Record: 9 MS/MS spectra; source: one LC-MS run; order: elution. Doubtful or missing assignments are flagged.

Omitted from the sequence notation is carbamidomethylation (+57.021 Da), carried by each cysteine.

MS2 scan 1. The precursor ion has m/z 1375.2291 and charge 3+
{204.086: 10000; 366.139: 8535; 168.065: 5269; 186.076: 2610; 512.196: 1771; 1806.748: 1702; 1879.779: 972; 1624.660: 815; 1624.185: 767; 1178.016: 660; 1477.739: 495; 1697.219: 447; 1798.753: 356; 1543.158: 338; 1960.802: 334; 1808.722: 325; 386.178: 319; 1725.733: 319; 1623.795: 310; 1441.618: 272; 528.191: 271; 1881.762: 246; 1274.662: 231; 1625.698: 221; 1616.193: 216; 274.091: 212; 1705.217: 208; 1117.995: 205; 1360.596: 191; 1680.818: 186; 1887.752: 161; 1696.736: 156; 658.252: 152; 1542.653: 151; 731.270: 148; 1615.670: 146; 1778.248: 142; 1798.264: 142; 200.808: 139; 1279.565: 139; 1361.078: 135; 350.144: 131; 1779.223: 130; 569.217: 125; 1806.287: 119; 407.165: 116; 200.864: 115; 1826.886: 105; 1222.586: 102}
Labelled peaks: none made
Plausible peptides: unassigned

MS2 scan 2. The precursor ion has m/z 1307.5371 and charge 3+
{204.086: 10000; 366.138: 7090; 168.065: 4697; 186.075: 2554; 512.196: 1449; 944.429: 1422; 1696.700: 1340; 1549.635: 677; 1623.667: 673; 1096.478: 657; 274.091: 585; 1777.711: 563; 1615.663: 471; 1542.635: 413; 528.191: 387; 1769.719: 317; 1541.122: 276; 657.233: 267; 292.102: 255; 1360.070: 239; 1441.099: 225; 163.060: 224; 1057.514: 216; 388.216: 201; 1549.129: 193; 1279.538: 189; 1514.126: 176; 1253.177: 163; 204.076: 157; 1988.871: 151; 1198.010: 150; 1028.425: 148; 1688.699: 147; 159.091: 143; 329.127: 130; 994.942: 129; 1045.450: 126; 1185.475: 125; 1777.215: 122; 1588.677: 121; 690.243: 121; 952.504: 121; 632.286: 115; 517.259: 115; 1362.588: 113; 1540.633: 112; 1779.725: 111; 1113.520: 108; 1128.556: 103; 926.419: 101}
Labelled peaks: 388.216 [y4], 517.259 [y5], 632.286 [y6], 944.429 [y9], 1057.514 [y10], 1128.556 [y11], 1045.450 [b9], 926.419 [y9-18], 1028.425 [b9-17], 168.065 [HexNAc-2H2O], 186.075 [HexNAc-H2O], 204.086 [HexNAc], 366.138 [HexHexNAc], 512.196 [HexHexNAcFuc], 528.191 [Hex2HexNAc], 994.942 [Y0^2], 1096.478 [Y1^2], 1198.010 [Y2^2], 1360.070 [Y4^2], 1441.099 [Y5^2], 1988.871 [Y0], 159.091 [immonium W]
Plausible peptides:
1) WNNTGCQALPSQDEGPSK carrying about 1931 Da of N-glycan of unsettled composition, taking the precursor as the M+1 isotope peak (fairly high, 90%)

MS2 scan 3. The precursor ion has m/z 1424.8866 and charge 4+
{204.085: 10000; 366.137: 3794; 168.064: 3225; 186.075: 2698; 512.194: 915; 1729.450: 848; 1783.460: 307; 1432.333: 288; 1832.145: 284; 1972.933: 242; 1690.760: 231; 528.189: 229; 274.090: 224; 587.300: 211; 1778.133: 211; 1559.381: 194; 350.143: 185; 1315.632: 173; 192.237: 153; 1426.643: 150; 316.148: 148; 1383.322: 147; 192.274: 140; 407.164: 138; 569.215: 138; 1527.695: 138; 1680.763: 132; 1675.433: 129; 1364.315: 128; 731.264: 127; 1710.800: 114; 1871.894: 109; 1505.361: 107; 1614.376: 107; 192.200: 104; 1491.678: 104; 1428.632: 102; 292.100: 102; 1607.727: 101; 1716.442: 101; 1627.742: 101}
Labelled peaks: none made
Plausible peptides: none found

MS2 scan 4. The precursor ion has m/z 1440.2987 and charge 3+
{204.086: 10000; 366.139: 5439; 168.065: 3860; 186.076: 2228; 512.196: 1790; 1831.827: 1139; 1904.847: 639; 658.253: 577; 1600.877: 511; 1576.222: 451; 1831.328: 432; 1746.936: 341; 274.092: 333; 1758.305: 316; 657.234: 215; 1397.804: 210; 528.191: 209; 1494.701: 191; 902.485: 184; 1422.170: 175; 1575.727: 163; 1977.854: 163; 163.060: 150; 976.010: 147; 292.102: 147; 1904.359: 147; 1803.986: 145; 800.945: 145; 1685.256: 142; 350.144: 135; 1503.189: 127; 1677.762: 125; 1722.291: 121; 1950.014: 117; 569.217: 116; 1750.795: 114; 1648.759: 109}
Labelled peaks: none made
Plausible peptides: none found

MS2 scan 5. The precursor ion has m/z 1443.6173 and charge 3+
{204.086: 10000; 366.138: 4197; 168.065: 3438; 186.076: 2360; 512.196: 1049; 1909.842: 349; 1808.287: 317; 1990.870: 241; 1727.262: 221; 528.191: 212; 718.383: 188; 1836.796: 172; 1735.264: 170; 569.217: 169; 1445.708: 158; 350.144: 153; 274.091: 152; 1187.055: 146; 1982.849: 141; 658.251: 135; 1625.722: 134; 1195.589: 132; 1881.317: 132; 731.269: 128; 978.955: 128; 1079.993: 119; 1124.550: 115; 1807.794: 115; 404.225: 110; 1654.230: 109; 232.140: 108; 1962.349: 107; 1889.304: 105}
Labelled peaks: none made
Plausible peptides: no peptide assigned

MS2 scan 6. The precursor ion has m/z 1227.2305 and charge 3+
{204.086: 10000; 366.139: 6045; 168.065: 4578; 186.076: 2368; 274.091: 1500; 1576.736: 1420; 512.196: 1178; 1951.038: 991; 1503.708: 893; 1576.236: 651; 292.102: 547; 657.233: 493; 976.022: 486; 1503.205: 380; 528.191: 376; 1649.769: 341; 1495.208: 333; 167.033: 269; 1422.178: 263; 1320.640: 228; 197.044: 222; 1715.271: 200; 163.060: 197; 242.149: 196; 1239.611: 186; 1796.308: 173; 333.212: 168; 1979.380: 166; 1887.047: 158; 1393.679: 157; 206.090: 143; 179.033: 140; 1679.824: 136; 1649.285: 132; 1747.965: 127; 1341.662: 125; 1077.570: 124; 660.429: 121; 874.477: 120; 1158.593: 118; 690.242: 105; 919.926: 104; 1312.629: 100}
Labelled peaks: 333.212 [y3], 660.429 [y6], 242.149 [b2], 168.065 [HexNAc-2H2O], 186.076 [HexNAc-H2O], 204.086 [HexNAc], 366.139 [HexHexNAc], 512.196 [HexHexNAcFuc], 528.191 [Hex2HexNAc], 874.477 [Y0^2], 976.022 [Y1^2], 1077.570 [Y2^2], 1158.593 [Y3^2], 1239.611 [Y4^2], 1320.640 [Y5^2], 1747.965 [Y0], 1951.038 [Y1]
Plausible peptides:
1) LQLSNGNM(+15.99)TLTLLSVK, glycosylated (about 1931 Da of glycan, composition uncertain), taking the precursor as the M+1 isotope peak (fairly high, 90%)

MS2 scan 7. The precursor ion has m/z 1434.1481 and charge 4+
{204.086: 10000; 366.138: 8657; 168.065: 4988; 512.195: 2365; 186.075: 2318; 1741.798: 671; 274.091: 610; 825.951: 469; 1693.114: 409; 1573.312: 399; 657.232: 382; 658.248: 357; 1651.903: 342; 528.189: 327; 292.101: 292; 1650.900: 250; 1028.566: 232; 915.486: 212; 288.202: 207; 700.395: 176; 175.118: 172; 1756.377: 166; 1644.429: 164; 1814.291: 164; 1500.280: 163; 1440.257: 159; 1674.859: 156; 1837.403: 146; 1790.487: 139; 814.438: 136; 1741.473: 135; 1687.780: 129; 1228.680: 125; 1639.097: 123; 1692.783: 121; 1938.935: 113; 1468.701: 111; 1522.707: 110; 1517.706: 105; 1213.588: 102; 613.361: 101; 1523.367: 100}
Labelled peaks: 175.118 [y1], 288.202 [y2], 613.361 [y5], 700.395 [y6], 814.438 [y7], 915.486 [y8], 1028.566 [y9], 1228.680 [y11], 1650.900 [y15], 825.951 [y15^2], 168.065 [HexNAc-2H2O], 186.075 [HexNAc-H2O], 204.086 [HexNAc], 274.091 [NeuAc-H2O], 292.101 [NeuAc], 366.138 [HexHexNAc], 512.195 [HexHexNAcFuc], 528.189 [Hex2HexNAc], 657.232 [HexHexNAcNeuAc], 1500.280 [Y1^2], 1573.312 [Y1+Fuc^2], 1674.859 [Y2+Fuc^2], 1651.903 [y15 isotope]
Plausible peptides:
1) RSNYTPITNVPPEVTVLTNSPVELR plus an N-glycan near 2936 Da; its composition is open, taking the precursor as the M+1 isotope peak (fairly high, 90%)

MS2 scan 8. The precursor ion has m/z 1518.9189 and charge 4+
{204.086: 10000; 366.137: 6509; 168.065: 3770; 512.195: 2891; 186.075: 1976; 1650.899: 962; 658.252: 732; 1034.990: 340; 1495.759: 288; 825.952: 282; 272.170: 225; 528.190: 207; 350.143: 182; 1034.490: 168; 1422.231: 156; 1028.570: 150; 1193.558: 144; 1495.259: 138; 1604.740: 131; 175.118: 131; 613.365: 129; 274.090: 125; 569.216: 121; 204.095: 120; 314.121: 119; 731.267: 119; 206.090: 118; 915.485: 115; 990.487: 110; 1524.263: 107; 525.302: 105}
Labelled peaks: 175.118 [y1], 613.365 [y5], 915.485 [y8], 1028.570 [y9], 1650.899 [y15], 825.952 [y15^2], 990.487 [b9], 168.065 [HexNAc-2H2O], 186.075 [HexNAc-H2O], 204.086 [HexNAc], 274.090 [NeuAc-H2O], 366.137 [HexHexNAc], 512.195 [HexHexNAcFuc], 528.190 [Hex2HexNAc], 1422.231 [Y1^2], 1495.259 [Y1+Fuc^2], 525.302 [internal-PITNV], 1495.759 [Y1+Fuc^2 isotope]
Plausible peptides:
1) SNYTPITNVPPEVTVLTNSPVELR with an N-glycan of about 3430 Da, composition not settled, taking the precursor as the M+2 isotope peak (fairly high, 90%)

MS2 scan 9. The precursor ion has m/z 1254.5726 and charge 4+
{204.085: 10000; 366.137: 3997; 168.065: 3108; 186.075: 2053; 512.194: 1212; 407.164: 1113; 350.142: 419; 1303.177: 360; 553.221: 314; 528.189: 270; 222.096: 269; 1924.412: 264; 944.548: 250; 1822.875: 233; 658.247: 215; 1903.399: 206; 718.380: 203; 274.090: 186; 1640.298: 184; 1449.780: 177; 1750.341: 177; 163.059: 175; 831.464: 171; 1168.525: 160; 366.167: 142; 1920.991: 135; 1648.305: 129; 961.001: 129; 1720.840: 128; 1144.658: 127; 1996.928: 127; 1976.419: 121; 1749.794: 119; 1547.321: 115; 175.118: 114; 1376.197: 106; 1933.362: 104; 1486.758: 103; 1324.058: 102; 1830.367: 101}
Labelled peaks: none made
Plausible peptides: unknown

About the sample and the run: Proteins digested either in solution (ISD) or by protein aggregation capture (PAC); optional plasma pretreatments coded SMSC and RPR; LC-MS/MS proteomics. Digested with trypsin. Method used for fragmentation: HCD.